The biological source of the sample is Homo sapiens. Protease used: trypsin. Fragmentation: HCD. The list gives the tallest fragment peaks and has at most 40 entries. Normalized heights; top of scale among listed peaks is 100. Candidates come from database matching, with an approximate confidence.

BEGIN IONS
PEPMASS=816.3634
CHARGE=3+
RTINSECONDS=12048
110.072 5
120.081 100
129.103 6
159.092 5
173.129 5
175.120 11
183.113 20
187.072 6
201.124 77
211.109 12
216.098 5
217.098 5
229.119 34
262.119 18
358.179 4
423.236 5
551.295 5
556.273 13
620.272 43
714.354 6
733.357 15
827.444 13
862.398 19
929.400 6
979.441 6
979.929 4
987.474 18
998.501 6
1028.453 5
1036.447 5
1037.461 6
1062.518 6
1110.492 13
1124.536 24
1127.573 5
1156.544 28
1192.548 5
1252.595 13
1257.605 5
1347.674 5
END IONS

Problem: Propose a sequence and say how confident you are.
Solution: EVFNTDEC(+57.02)SIQHC(+57.02)LYQFTR
Conf.: 99%

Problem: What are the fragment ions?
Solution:
110.072 → Imm-H
120.081 → Imm-F
175.120 → y1
201.124 → a2
211.109 → b2-18
216.098 → internal-NT
229.119 → b2
262.119 → internal-FN
358.179 → b3-18
423.236 → y3
551.295 → y4
714.354 → y5
827.444 → y6
862.398 → y13-18^2
979.441 → y15^2
987.474 → y7
1036.447 → y16^2
1124.536 → y8
1252.595 → y9
1347.674 → y10-18

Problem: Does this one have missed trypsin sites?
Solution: Count: 0.

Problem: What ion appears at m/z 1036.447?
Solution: Ion: y16^2. m/z: 1036.447. Corresponds to the last 16 residues (NTDECSIQHCLYQFTR), charge 2+.